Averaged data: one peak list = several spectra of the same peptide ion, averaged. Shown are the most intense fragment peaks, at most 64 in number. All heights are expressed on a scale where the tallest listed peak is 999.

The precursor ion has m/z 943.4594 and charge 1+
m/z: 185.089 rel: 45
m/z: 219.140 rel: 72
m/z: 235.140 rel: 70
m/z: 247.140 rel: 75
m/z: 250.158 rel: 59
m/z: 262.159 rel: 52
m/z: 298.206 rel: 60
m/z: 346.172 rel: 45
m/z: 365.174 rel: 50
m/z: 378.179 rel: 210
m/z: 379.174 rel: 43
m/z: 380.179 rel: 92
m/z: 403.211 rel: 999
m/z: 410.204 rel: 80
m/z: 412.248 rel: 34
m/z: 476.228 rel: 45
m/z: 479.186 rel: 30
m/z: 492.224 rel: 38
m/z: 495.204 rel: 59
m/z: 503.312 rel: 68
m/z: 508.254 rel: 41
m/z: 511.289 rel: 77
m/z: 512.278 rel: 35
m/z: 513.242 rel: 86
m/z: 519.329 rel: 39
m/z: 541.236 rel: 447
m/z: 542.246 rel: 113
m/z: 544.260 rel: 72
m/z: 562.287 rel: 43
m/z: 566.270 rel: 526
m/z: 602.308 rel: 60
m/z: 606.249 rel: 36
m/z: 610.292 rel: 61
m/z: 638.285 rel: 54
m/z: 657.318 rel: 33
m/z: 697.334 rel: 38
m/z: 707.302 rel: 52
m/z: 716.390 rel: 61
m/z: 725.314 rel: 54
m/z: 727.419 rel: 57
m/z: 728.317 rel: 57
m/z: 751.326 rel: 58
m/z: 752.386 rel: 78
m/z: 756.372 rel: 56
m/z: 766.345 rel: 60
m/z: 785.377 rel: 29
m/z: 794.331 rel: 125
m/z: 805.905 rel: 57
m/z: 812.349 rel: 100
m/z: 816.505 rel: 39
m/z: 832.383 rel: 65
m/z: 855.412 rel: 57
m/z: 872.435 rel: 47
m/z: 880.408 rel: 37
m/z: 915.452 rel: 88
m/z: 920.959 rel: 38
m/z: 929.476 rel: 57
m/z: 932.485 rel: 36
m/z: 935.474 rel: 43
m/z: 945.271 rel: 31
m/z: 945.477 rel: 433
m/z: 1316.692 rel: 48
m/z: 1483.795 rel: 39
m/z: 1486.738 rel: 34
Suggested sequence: VFMYPSSI (secure, 99%)
Modified residues: none
Formula: C45H66N8O12S
Calculated mass: 942.4521 Da
Intensity explained: 52%
Peak identities:
  185.089 PS internal
  219.140 a2
  247.140 b2
  378.179 b3
  403.211 y4
  479.186 MYPS internal
  513.242 a4
  541.236 b4
  542.246 b4 isotope
  566.270 y5
  610.292 a5
  638.285 b5
  697.334 a6
  707.302 b6-H2O
  725.314 b6
  794.331 b7-H2O
  812.349 b7

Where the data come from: The sample was sourced from Zea mays. Fragmentation used: CID.